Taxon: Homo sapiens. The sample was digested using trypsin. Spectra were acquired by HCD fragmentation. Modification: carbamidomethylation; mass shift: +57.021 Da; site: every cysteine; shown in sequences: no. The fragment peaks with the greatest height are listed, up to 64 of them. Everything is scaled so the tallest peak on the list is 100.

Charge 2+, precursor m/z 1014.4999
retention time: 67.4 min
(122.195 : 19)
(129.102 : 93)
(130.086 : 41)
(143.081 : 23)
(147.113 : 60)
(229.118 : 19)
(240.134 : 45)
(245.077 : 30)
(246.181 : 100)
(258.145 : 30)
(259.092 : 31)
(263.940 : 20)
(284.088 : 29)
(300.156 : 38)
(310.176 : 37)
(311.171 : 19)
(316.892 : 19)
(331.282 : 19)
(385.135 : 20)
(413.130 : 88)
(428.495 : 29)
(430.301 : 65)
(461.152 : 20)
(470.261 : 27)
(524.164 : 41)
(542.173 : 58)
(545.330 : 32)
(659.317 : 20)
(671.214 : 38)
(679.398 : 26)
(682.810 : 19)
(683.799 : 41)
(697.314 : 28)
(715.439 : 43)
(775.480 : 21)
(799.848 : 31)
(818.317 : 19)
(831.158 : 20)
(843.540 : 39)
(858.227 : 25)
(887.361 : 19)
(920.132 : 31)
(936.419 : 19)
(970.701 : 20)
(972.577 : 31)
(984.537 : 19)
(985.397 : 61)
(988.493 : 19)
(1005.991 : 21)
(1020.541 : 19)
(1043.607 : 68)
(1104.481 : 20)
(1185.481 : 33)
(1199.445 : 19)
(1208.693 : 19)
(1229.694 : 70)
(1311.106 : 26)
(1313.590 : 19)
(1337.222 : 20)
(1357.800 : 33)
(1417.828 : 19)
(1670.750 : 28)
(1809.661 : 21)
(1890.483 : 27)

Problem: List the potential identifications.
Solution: [Gln->pyro-Glu]-QGDEEEKWAEKAVDALVK (0.99)

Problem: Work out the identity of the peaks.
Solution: y1-H2O+ at 129.102; y1-NH3+ at 130.086; y1+ at 147.113; internal EK-H2O at 240.134; internal DE at 245.077; y2+ at 246.181; internal EK at 258.145; internal EE at 259.092; b3+ at 284.088; internal DAL at 300.156; a4+ at 385.135; b4+ at 413.130; y4+ at 430.301; b5-H2O+ at 524.164; b5+ at 542.173; y5+ at 545.330; b6+ at 671.214; y12++ at 679.398; b12-H2O++ at 683.799; y7+ at 715.439; b14++ at 799.848; y8+ at 843.540; y9+ at 972.577; b8+ at 985.397; prec-NH3++ at 1005.991; y10+ at 1043.607; b10+ at 1185.481; y11+ at 1229.694; b11+ at 1313.590; y12+ at 1357.800

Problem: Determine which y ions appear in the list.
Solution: y1, y2, y4, y5, y7, y8, y9, y10, y11 and y12.

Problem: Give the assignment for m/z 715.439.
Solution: It is y7+ at m/z 715.439: the last 7 residues (AVDALVK), charge 1+.

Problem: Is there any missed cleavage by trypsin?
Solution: No cut occurred after K7 and K11, so the count is 2.